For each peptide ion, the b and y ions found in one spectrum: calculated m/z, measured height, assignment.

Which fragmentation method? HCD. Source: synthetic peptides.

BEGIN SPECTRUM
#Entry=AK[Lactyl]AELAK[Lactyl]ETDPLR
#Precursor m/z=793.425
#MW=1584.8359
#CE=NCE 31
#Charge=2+
mass/charge         relative abundance  Annotation
175.119             1000                y1
272.160             544                 b2
288.203             26                  y2
343.198             167                 b3
385.256             425                 y3
472.240             142                 b4
557.809             3                   y9 2+
601.330             70                  y5
730.373             92                  y6
757.907             26                  y12 2+
930.489             220                 y7
985.520             8                   b8
1001.526            287                 y8
1114.610            189                 y9
1243.653            126                 y10
1298.647            18                  b11
1314.690            220                 y11
END SPECTRUM

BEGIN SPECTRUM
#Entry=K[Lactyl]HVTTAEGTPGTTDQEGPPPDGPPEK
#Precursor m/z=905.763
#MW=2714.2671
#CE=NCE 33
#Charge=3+
mass/charge         relative abundance  Annotation
147.113             109                 y1
276.155             88                  y2
338.182             502                 b2
373.208             119                 y3
418.711             136                 y8 2+
437.251             411                 b3
467.237             400                 y9 2+
470.261             419                 y4
527.282             1000                y5
538.298             122                 b4
624.299             54                  y12 2+
639.346             95                  b5
642.309             72                  y6
710.383             208                 b6
739.362             354                 y7
836.415             571                 y8
839.426             222                 b7
859.897             252                 y17 2+
896.447             214                 b8
933.468             874                 y9
990.489             847                 y10
997.495             861                 b9
1119.532            189                 y11
1247.590            67                  y12
1252.617            56                  b12
1362.617            93                  y13
1782.814            47                  b17
END SPECTRUM

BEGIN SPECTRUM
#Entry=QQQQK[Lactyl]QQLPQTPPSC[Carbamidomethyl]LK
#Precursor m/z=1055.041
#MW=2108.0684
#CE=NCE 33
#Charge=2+
mass/charge         relative abundance  Annotation
147.113             158                 y1
257.124             1000                b2
260.197             161                 y2
385.183             834                 b3
513.242             340                 b4
713.358             311                 b5
841.416             200                 b6
1082.559            234                 b8
END SPECTRUM

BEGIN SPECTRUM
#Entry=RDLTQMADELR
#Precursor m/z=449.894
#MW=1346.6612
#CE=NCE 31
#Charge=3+
mass/charge         relative abundance  Annotation
175.119             515                 y1
272.135             243                 b2
288.203             415                 y2
367.679             34                  y6 2+
385.219             209                 b3
417.246             386                 y3
486.267             381                 b4
530.740             7                   b9 2+
532.273             781                 y4
596.287             24                  y10 2+
603.310             1000                y5
614.326             880                 b5
734.350             577                 y6
745.366             129                 b6
862.409             37                  y7
END SPECTRUM